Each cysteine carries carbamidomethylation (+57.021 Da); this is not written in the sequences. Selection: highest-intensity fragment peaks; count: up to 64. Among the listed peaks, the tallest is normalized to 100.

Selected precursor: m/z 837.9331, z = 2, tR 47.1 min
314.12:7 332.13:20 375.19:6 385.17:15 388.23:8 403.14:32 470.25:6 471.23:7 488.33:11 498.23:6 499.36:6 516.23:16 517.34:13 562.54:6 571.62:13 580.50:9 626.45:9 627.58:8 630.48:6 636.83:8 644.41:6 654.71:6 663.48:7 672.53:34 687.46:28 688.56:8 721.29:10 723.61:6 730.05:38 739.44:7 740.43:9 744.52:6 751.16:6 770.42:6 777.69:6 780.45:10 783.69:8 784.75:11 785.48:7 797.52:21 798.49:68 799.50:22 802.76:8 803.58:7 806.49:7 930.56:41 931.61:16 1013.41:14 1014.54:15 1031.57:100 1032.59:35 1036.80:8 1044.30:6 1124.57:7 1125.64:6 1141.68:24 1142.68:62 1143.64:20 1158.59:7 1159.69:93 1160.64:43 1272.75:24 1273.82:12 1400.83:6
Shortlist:
#1 SEDAIQTDQGLELKK 99%
Theoretical neutral mass: 1673.8472 Da
Precursor mass error: +2.7 ppm
Intensity explained: 74%
Cleavages seen: 11 of 14
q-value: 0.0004
Order not shown by the fragments: S1-E2, D8-Q9
Interpreted peaks:
- y9, 1031.57
- y10, 1159.69
- y7-NH3, 798.49
- y10+i, 1160.64
- y8, 930.56
- y13^2, 730.05
- y9+i, 1032.59
- y12^2, 672.53
- b4, 403.14
- y6, 687.46
- y10-H2O, 1141.68
- y11, 1272.75
- y7-NH3+i, 799.50
- y7-H2O, 797.52
- b3, 332.13
- y8+i, 931.61
- b5, 516.23
- y9-NH3, 1014.54
- b4-H2O, 385.17
- y4, 517.34
- y11+i, 1273.82
- a5, 488.33
- y10^2, 580.50
- y11^2, 636.83
- y3, 388.23
- y6+i, 688.56
- y14-H2O^2, 785.48
- b3-H2O, 314.12
- b11, 1158.59
- y12-H2O^2, 663.48
- a4, 375.19
- y5, 630.48
- b5-H2O, 498.23
- b13, 1400.83
- b6, 644.41

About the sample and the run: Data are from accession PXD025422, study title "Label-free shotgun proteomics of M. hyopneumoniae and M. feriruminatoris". Species in the dataset: Mesomycoplasma hyopneumoniae 232 and Mycoplasma feriruminatoris. Sample conditions: strain: 232; material: cells; medium: Hayflick medium without glucose with 0.5% sodium pyruvate; time: 48 h growth. The sample was digested using trypsin. Mass spectrometer LTQ Orbitrap Velos, fragmentation CID. Low-resolution MS/MS; allow 0.5 m/z on fragment masses.